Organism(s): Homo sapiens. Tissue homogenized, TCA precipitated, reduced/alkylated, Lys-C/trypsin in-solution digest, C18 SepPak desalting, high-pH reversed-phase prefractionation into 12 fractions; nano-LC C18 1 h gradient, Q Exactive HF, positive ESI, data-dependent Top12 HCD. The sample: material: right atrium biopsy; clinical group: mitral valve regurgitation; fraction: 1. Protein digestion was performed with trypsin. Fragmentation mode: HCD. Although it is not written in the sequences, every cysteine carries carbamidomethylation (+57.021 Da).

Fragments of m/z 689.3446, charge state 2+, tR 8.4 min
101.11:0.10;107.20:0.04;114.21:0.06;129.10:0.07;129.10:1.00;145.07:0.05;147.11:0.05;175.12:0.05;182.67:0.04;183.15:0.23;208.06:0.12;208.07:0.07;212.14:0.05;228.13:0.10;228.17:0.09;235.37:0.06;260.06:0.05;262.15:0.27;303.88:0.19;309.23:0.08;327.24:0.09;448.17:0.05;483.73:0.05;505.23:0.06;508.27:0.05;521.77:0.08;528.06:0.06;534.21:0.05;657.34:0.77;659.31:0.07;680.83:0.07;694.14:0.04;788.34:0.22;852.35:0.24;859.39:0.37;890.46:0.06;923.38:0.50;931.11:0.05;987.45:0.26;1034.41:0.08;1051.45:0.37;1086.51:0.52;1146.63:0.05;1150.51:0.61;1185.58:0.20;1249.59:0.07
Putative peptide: KVVQAEM(ox)ANESR, confident, 99%
Mods: oxidation on M7; Calculated monoisotopic mass: 1376.6718 Da; Matched intensity: 62%; Bonds covered: 8 of 11; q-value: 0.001; Source protein: Fibronectin type III and SPRY domain-containing protein 2 (FSD2, A1L4K1); Order not fixed by the main ion series: E6-A8, N9-E10
Ion assignments: 101.11 -> a1; 175.12 -> y1; 228.17 -> b2; 262.15 -> y2; 309.23 -> b3-H2O; 327.24 -> b3; 505.23 -> y4; 657.34 -> p-CH4SO++; 659.31 -> y6-CH4SO; 680.83 -> p-NH3++; 852.35 -> y7; 859.39 -> y8-CH4SO; 923.38 -> y8; 987.45 -> y9-CH4SO; 1034.41 -> y9-NH3; 1051.45 -> y9; 1086.51 -> y10-CH4SO; 1150.51 -> y10; 1185.58 -> y11-CH4SO; 1249.59 -> y11